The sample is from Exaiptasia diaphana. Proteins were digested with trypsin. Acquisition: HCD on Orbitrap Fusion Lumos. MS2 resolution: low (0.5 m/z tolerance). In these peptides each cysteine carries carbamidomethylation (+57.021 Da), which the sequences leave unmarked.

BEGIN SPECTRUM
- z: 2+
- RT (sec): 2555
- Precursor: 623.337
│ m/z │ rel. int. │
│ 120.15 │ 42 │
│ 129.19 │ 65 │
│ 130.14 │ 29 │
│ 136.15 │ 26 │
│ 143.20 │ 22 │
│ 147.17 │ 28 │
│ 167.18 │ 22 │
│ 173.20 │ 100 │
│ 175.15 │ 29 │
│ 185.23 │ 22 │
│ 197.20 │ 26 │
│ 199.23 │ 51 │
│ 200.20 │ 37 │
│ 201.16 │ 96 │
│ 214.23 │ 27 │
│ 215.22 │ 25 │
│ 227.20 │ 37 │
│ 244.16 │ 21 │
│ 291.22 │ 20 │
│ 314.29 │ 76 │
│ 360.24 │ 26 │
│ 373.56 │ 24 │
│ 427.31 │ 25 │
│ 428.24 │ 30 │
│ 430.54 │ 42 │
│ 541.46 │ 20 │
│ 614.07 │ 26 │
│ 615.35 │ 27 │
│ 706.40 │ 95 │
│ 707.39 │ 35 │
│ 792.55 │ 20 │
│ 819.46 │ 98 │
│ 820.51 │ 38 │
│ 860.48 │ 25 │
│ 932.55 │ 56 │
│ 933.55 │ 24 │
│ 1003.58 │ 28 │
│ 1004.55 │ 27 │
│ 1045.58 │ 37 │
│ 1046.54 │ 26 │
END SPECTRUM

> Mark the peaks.
129.19  y_1-H2O
147.17  y_1
173.20  a_2
201.16  b_2
291.22  y_3
314.29  b_3
427.31  b_4
706.40  y_7
707.39  y_7 M+1
819.46  y_8
820.51  y_8 M+1
932.55  y_9
933.55  y_9 M+1
1045.58  y_10
1046.54  y_10 M+1

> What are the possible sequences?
{"SILLLGNDESGK": "99%"}

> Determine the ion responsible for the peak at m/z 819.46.
m/z 819.46, ion y_8, the last 8 residues (LGNDESGK), charge 1+.

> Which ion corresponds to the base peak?
Ion: a_2. m/z: 173.20. Corresponds to the first 2 residues (SI), charge 1+, minus CO.